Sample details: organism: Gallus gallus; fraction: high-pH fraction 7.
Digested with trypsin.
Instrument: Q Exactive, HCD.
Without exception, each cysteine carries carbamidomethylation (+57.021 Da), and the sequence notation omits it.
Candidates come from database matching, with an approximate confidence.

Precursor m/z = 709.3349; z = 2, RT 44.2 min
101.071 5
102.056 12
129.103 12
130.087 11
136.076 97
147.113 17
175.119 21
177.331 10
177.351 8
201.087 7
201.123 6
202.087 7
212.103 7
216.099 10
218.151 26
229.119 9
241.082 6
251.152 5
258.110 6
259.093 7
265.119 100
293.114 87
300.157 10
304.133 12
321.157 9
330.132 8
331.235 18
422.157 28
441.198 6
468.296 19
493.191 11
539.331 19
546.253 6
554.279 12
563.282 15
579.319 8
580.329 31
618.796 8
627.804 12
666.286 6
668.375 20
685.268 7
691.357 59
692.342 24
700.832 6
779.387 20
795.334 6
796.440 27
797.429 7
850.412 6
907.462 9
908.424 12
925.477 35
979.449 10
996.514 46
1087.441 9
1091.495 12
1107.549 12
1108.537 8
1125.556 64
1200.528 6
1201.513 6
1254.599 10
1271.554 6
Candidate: YEEAEQEAHLAK (confidence 0.99)
Mods: none; Molecular formula: C61H92N16O23; Calculated mass: 1416.6521 Da; Precursor mass error: +2.2 ppm; Explained intensity: 71%; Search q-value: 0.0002; From protein: Structural maintenance of chromosomes protein 2 (SMC2, Q90988); Position in protein: 470-481; Species: Gallus gallus; Observed mass: 1416.655 Da
Assigned peaks: 265.119: a2, 136.076: Imm-Y, 293.114: b2, 1125.556: y10, 996.514: y9, 925.477: y8, 422.157: b3, 796.440: y7, 218.151: y2, 668.375: y6, 468.296: y4, 539.331: y5, 331.235: y3, 147.113: y1, 563.282: y10^2, 102.056: Imm-E, 554.279: y10-H2O^2, 627.804: y11^2, 1107.549: y10-H2O, 129.103: y1-H2O, 493.191: b4, 130.087: y1-NH3, 1254.599: y11, 1087.441: b9, 907.462: y8-H2O, 330.132: int EEA, 1108.537: y10-NH3, 618.796: y11-H2O^2, 201.087: int EA, 259.093: int EE, 1271.554: b11, 1200.528: b10, 201.123: y2-NH3, 258.110: int EQ, 241.082: int EE-H2O, 251.152: int HL, 101.071: Imm-Q